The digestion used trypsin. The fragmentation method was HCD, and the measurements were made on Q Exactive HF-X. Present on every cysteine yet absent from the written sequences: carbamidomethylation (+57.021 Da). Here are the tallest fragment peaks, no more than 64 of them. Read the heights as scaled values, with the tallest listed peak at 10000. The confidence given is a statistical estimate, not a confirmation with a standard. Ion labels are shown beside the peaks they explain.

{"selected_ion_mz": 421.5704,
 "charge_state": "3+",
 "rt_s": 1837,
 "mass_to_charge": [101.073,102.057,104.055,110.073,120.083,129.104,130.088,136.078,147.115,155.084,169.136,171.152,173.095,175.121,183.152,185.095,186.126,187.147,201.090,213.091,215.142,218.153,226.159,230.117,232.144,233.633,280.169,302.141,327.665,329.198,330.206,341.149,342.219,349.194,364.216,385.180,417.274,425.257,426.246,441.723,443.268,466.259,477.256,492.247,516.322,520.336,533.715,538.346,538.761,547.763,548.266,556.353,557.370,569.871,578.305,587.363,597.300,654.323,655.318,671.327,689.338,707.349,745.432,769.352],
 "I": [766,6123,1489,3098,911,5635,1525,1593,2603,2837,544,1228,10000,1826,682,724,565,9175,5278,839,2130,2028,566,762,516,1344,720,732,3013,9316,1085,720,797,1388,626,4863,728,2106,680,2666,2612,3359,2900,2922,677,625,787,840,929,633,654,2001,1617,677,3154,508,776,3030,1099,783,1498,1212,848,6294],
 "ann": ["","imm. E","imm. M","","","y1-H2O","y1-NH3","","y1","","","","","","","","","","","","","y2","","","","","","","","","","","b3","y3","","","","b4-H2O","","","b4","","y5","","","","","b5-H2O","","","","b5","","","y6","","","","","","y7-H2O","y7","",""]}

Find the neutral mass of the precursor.
1261.689 Da, found by subtracting 1.00728 from the m/z and multiplying the difference by 3.

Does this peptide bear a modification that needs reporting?
Negative.

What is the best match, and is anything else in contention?
KNVTIETGAMAK (99%)